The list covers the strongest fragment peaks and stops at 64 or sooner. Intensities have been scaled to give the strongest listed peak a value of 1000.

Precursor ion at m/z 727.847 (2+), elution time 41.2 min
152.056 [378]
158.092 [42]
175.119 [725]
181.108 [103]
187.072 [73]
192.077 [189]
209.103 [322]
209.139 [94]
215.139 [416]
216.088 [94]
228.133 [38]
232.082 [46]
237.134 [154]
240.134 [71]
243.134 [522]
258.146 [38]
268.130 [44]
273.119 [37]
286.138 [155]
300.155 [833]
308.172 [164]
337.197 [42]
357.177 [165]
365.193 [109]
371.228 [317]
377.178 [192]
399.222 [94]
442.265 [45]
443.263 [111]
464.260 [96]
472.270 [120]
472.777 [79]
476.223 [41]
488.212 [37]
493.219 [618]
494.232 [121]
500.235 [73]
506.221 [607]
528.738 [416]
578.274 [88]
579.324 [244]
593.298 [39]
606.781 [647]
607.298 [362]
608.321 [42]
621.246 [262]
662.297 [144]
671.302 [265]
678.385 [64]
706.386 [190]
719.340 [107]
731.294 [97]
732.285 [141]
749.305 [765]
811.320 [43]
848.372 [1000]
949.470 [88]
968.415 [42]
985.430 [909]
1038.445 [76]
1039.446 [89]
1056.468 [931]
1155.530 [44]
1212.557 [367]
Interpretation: IEGVAHVQDESDR
How sure: confident, 99%
PTMs: none
Calculated mass: 1453.6797 Da
Intensity explained: 83%
Backbone bonds with an ion: 11 of 12
Species: Ruegeria pomeroyi
Peak labels: 158.092 y1-NH3 | 175.119 y1 | 181.108 internal-AH-CO | 187.072 internal-EG | 209.103 internal-AH | 209.139 internal-HV-CO | 215.139 a2 | 228.133 internal-VQ | 237.134 internal-HV | 243.134 b2 | 268.130 internal-EGV-H2O | 273.119 y2-NH3 | 286.138 internal-EGV | 300.155 b3 | 308.172 internal-VAH | 357.177 internal-EGVA | 365.193 internal-HVQ | 371.228 a4 | 377.178 y3 | 399.222 b4 | 488.212 y4-H2O | 493.219 y8^2+ | 506.221 y4 | 528.738 y9^2+ | 578.274 y10^2+ | 606.781 y11^2+ | 621.246 y5 | 662.297 y12-H2O^2+ | 671.302 y12^2+ | 706.386 b7 | 731.294 y6-H2O | 732.285 y6-NH3 | 749.305 y6 | 848.372 y7 | 949.470 b9 | 985.430 y8 | 1039.446 y9-NH3 | 1056.468 y9 | 1155.530 y10 | 1212.557 y11

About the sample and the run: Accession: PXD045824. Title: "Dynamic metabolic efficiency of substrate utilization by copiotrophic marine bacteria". The study's record names Alteromonas macleodii and Ruegeria pomeroyi DSS-3. Conditions of this sample: strain: DSS-3; material: cells; medium: glucose + acetate. Digestion of the proteins employed trypsin. Note that the instrument was Orbitrap Fusion.